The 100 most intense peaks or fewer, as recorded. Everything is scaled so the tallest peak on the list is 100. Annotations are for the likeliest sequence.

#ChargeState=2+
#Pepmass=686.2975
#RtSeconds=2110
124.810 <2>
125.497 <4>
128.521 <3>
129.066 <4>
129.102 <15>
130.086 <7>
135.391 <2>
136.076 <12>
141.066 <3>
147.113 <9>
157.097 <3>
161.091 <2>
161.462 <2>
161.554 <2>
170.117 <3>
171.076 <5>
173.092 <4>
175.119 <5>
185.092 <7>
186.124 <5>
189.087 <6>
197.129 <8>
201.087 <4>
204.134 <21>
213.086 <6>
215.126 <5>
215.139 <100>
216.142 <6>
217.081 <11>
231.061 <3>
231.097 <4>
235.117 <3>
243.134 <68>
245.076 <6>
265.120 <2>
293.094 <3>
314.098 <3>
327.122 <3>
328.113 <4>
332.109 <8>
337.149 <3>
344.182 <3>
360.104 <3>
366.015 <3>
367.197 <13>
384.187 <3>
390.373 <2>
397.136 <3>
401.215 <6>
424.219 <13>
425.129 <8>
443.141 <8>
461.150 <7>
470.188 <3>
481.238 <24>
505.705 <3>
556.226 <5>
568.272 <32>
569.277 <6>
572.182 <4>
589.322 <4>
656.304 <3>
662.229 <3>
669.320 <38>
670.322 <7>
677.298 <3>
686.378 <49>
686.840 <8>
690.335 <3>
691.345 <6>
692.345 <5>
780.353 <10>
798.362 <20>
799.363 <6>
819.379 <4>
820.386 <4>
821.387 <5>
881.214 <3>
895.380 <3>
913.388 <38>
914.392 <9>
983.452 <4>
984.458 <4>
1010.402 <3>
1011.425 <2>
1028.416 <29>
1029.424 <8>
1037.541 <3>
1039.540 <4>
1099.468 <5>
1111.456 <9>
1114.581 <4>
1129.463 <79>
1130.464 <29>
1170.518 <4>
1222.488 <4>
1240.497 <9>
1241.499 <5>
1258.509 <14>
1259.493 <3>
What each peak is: 147.11 is y1 +K, 204.13 is y2 +G, 367.20 is y3 +Y, 424.22 is y4 +G, 481.24 is y5 +G, 568.27 is y6 +S, 669.32 is y7 +T, 798.36 is y8 +E, 913.39 is y9 +D, 1028.42 is y10 +D, 1129.46 is y11 +T, 1258.51 is y12 +E, 243.13 is b2 +LE, 344.18 is b3 +T, 129.10 is y1-H2O, 130.09 is y1-NH3, 186.12 is y2-H2O, 780.35 is y8-H2O, 895.38 is y9-H2O, 1010.40 is y10-H2O, 505.71 is y10-H2O++, 1111.46 is y11-H2O, 1240.50 is y12-H2O, 556.23 is b5-H2O, 215.14 is a2, 677.30 is precursor-H2O++, 161.09 is internal TS-CO, 171.08 is internal TS-H2O, 189.09 is internal TS, 213.09 is internal ET-H2O, 217.08 is internal TD, 231.06 is internal DD, 231.10 is internal ET, 245.08 is internal DE, 314.10 is internal TDD-H2O, 332.11 is internal TDD, 360.10 is internal DDE, 461.15 is internal ETDD, 136.08 is immonium Y, 216.14 is a2 isotope, 569.28 is y6 isotope, 670.32 is y7 isotope, 799.36 is y8 isotope, 914.39 is y9 isotope, 1029.42 is y10 isotope, 1130.46 is y11 isotope, 1241.50 is y12-H2O isotope
Proposed peptides:
- LETDDETSGGYGK	0.99
Bond coverage: 12 of 12; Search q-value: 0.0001; Protein: Uncharacterized protein (AXG93_1998s1250, A0A176VPV7); Location: 132-144

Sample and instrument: The analysed material came from Marchantia polymorpha. Proteolysis: trypsin. Run on Orbitrap Exploris 480, fragmented with HCD.